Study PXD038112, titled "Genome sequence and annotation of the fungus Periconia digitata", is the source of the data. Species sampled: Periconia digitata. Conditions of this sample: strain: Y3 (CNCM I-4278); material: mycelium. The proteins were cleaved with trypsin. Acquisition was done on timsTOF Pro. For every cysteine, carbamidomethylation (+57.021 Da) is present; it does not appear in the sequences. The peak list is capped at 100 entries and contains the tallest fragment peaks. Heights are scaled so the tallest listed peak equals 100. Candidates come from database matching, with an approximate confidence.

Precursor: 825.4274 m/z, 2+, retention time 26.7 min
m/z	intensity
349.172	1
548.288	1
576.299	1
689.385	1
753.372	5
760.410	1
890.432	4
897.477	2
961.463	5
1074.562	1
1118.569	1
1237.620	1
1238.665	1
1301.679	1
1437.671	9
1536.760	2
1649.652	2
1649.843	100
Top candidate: IVAEYLAHGYAISDK - 0.99
Modifications: none
Molecular formula: C76H116N18O23
Monoisotopic mass: 1648.8461 Da
Cleavages seen: 8 of 14
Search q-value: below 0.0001
Protein: RRM domain-containing protein (PDIGIT_LOCUS13774, A0A9W4XR55)
Location: 109-123
Organism: Periconia digitata
Precursor neutral mass: 1648.840 Da
Annotated peaks:
* 349.172 = y3
* 753.372 = y7
* 890.432 = y8
* 961.463 = y9
* 1074.562 = y10
* 1237.620 = y11
* 1437.671 = y13
* 1536.760 = y14
* 576.299 = b5
* 689.385 = b6
* 760.410 = b7
* 897.477 = b8
* 1301.679 = b12
* 1649.843 = prec